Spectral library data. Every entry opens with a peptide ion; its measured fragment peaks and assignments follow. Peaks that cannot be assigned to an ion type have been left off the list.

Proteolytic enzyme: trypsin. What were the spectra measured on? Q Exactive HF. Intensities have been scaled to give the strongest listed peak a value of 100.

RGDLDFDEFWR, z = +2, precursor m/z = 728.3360
{102.055, 13} = Imm-E
{112.087, 14} = Imm-R-NH3
{120.080, 64} = Imm-F
{157.108, 13} = y1-H2O
{158.092, 16} = y1-NH3
{159.091, 45} = Imm-W
{175.118, 97} = y1
{329.154, 49} = b3
{344.172, 27} = y2-NH3
{508.262, 28} = y3
{540.239, 17} = b5-NH3
{557.267, 63} = b5
{637.307, 78} = y4
{719.820, 100} = precursor-NH3^2
{802.331, 16} = b7-NH3
{819.357, 70} = b7
{899.401, 49} = y6
{948.398, 37} = b8
{1067.482, 12} = a9
{1095.480, 33} = b9
{1127.511, 23} = y8
{1299.545, 20} = y10
Est. probability: 99%

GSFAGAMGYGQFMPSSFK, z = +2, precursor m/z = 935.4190
{120.080, 79} = Imm-F
{129.102, 34} = y1-H2O
{136.075, 44} = Imm-Y
{147.112, 24} = y1
{274.118, 33} = b3-H2O
{292.128, 43} = b3
{381.213, 13} = y3
{463.231, 12} = a6
{473.215, 12} = b6-H2O
{491.227, 13} = b6
{565.297, 100} = y5
{696.336, 27} = y6
{843.404, 15} = y7
{1028.478, 32} = y9
{1191.540, 15} = y10
{1248.571, 36} = y11
{1379.594, 11} = y12
Est. probability: 99%

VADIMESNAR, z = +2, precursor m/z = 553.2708
{104.052, 5} = Imm-M
{143.117, 37} = a2
{158.091, 5} = y1-NH3
{171.112, 33} = b2
{175.118, 24} = y1
{201.123, 31} = int(DI-CO)
{229.115, 6} = int(DI)
{246.156, 4} = y2
{286.139, 63} = b3
{300.154, 5} = int(ADI)
{360.198, 4} = y3
{447.231, 29} = y4
{558.260, 4} = y5-H2O
{576.271, 43} = y5
{707.312, 100} = y6
{820.396, 32} = y7
{935.422, 62} = y8
{1006.458, 23} = y9
Est. probability: 99%

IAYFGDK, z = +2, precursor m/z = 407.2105
{101.107, 4} = Imm-K
{120.081, 9} = Imm-F
{129.102, 100} = y1-H2O
{130.086, 8} = y1-NH3
{136.075, 17} = Imm-Y
{147.112, 14} = y1
{157.133, 18} = a2
{185.128, 10} = b2
{262.139, 5} = y2
{319.160, 21} = y3
{342.155, 6} = y6-NH3^2
{466.228, 22} = y4
{629.290, 18} = y5
{700.326, 23} = y6
Est. probability: 99%

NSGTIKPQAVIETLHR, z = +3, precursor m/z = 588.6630
{110.071, 37} = Imm-H
{174.086, 26} = a2
{175.118, 100} = y1
{202.081, 25} = b2
{425.259, 26} = y3
{526.308, 34} = y4
{582.332, 17} = y10^2
{646.372, 18} = y11^2
{655.351, 61} = y5
{768.435, 63} = y6
{867.505, 15} = y7
{1163.651, 57} = y10
Est. probability: 99%